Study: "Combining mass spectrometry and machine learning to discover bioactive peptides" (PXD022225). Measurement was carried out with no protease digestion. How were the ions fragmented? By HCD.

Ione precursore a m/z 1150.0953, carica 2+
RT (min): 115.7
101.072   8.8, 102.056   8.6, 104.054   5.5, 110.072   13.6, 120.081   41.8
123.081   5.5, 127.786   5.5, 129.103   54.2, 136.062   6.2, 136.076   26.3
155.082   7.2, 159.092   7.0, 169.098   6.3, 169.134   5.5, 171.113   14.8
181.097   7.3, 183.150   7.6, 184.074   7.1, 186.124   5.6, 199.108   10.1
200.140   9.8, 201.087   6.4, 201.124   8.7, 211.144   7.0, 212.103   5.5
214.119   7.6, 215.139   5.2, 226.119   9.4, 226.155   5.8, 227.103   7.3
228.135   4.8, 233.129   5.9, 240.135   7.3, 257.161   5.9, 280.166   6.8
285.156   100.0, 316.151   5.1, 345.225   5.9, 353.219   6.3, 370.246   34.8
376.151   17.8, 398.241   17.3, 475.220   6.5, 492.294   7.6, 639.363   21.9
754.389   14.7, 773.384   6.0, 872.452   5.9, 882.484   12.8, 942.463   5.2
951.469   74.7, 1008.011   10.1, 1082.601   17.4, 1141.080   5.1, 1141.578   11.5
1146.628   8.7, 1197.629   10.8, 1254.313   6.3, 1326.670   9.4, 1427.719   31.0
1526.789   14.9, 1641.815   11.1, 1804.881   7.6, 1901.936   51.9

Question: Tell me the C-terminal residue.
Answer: That is leucine or isoleucine (L/I).

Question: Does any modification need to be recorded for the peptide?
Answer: No modification to report.

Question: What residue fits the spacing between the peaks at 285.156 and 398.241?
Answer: The residue matching the gap of 113.085 is leucine or isoleucine (L/I), residue mass 113.084.

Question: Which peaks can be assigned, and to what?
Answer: 345.225 y3; 492.294 y4; 639.363 y5; 754.389 y6; 882.484 y7; 1082.601 y9; 1197.629 y10; 1326.670 y11; 1427.719 y12; 1526.789 y13; 1641.815 y14; 1804.881 y15; 1901.936 y16; 951.469 y16++; 1008.011 y17++; 171.113 b2; 285.156 b3; 398.241 b4; 773.384 b7; 872.452 b8; 942.463 y16-H2O++; 257.161 a3; 370.246 a4; 1141.080 parent-H2O++; 1141.578 parent-NH3++; 183.150 LP-CO internal; 200.140 NL-CO internal; 201.124 VT internal; 211.144 LP internal; 228.135 NL internal; 316.151 DVT internal; 376.151 PYD internal; 475.220 PYDV internal; 102.056 Imm-E; 120.081 Imm-F; 136.076 Imm-Y

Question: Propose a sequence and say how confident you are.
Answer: LGNLPYDVTEDSIKDFFRGL (high, 99%)

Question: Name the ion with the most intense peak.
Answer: The peak at m/z 285.156 is b3: the first 3 residues (LGN), charge 1+.

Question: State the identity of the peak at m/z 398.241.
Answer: The peak at m/z 398.241 belongs to b4, i.e. the first 4 residues (LGNL), charge 1+.